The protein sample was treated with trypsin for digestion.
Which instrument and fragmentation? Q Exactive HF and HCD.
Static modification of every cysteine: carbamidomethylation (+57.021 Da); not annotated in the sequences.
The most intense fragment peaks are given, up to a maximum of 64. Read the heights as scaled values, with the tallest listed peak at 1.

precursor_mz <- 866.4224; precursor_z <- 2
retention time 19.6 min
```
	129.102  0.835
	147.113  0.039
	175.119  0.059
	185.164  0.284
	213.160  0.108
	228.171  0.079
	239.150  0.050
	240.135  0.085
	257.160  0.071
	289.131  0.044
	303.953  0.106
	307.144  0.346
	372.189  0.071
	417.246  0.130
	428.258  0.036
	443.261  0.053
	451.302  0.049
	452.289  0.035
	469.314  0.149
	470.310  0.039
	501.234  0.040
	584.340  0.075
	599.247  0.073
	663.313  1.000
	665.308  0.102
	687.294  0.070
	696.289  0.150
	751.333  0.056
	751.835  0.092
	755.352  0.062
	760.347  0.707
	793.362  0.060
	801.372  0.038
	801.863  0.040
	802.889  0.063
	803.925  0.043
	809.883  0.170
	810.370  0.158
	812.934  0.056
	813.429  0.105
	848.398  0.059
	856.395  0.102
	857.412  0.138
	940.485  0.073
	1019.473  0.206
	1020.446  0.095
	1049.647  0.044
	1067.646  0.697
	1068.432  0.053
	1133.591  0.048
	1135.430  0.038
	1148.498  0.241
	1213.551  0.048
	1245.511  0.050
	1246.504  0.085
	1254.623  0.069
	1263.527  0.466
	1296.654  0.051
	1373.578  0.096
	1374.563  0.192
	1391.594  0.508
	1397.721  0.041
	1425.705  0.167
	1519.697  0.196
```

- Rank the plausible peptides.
    IVKQDEYTRYECK (99%)

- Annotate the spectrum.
  129.102  y1-H2O
147.113  y1
185.164  a2
213.160  b2
228.171  internal VK
257.160  internal KQ
289.131  y2-H2O
307.144  y2
372.189  internal KQD
451.302  b4-H2O
452.289  b4-NH3
469.314  b4
501.234  y7-H2O++
584.340  b5
599.247  y4
687.294  y10-H2O++
696.289  y10++
751.333  y11-H2O++
751.835  y11-NH3++
755.352  y5
760.347  y11++
793.362  b12++
801.372  y12-NH3++
809.883  y12++
856.395  y6
857.412  p-H2O++
1019.473  y7
1133.591  b9
1148.498  y8
1245.511  y9-H2O
1246.504  y9-NH3
1263.527  y9
1296.654  b10
1373.578  y10-H2O
1374.563  y10-NH3
1391.594  y10
1425.705  b11
1519.697  y11

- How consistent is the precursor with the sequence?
  A theoretical m/z of 866.4222 puts the error at +0.3 ppm.